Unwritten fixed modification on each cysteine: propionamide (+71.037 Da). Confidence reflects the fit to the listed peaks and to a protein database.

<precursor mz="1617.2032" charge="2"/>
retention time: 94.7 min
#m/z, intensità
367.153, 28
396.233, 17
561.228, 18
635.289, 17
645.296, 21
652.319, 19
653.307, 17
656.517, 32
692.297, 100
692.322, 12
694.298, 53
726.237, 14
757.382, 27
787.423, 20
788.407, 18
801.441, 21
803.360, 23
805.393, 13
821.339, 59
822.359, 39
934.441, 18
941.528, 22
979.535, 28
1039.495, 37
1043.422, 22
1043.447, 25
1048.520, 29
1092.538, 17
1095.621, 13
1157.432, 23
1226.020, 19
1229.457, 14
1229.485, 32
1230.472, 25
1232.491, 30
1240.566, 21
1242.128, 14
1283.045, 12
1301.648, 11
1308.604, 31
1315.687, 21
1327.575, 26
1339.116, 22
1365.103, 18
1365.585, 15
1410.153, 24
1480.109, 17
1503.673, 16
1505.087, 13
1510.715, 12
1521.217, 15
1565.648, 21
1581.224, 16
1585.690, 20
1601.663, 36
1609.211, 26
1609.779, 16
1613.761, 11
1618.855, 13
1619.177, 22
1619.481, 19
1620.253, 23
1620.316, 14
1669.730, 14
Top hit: TQQFFDEM(ox)ADPDLLEESSSLLEPSEM(ox)GR
Certainty: probable, 90%
Lower-ranked matches: none
Mods: oxidation on M8 and oxidation on M26
Formula: C136H209N33O54S2
Theoretical neutral mass: 3232.4064 Da
Matched intensity: 22%
Backbone bonds with an ion: 8 of 27
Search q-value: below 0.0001
Protein: V-type proton ATPase 116 kDa subunit a 1 (ATP6V0A1, Q93050)
Precursor neutral mass: 3232.392 Da
Residues the ladder does not order: T1-F4, D6-M8, A9-D10, P11-E16, S17-L20, P23-R28
Interpreted peaks: 692.297 y6 | 821.339 y7 | 934.441 y8 | 1308.604 y12 | 1365.103 y24++ | 652.319 b5 | 1043.422 b8 | 1229.485 b10 | 1283.045 y23-NH3++ | 635.289 b5-NH3

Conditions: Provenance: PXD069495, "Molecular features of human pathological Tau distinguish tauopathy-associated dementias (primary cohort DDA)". The sample was taken from Homo sapiens. The sample: material: cerebral cortex; clinical group: chronic traumatic encephalopathy; extract: sarkosyl-insoluble fraction. Proteins were digested with trypsin. Instrument: timsTOF Pro.